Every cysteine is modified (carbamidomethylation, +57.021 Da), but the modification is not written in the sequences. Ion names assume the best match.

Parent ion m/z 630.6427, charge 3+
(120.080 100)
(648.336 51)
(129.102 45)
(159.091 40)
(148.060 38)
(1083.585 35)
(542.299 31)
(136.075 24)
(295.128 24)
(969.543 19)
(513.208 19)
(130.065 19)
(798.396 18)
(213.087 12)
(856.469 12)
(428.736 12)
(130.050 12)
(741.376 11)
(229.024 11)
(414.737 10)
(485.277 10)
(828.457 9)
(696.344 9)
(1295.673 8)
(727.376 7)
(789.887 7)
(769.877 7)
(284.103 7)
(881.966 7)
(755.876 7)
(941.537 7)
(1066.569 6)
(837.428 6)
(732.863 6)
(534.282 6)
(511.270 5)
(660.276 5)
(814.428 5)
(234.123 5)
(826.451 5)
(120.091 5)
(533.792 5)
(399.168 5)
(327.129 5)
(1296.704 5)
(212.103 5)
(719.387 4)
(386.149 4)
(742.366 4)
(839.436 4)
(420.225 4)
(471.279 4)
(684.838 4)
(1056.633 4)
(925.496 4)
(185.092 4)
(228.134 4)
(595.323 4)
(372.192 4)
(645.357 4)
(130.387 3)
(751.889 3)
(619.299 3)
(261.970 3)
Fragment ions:
120.08	imm(F)
130.05	y1-H2O
148.06	y1
159.09	imm(W)
185.09	int(PD-CO)
212.10	int(NP)
213.09	int(PD)
228.13	int(IN)
295.13	y2
327.13	int(NPD)
372.19	b3
399.17	int(PDW)
420.23	b7-NH3++
428.74	b7++
485.28	b8++
511.27	b4-NH3
513.21	int(NPDW)
533.79	b9-NH3++
542.30	b9++
648.34	b11++
660.28	int(PDWNF)
732.86	b12-NH3++
741.38	b12++
789.89	b13-NH3++
798.40	b13++
839.44	b7-NH3
856.47	b7
969.54	b8
1066.57	b9-NH3
1083.59	b9
1295.67	b11
Shortlist:
  KENRQSIINPDWNFE	99%
PTMs: none; Monoisotopic mass: 1888.9068 Da; Backbone bonds with an ion: 8 of 14; Protein: Vesicle-fusing ATPase (NSF, P46459); Neutral mass: 1888.906 Da; Stretches of unproven order: K1-N3, R4-I7, P10-D11

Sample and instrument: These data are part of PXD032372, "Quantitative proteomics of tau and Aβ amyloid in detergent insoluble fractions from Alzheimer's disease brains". Taxon: Homo sapiens. Sample details: material: frontal cortex; clinical group: Alzheimer's disease. The protease here was Lys-N. Mass spectrometer Orbitrap Eclipse, fragmentation HCD.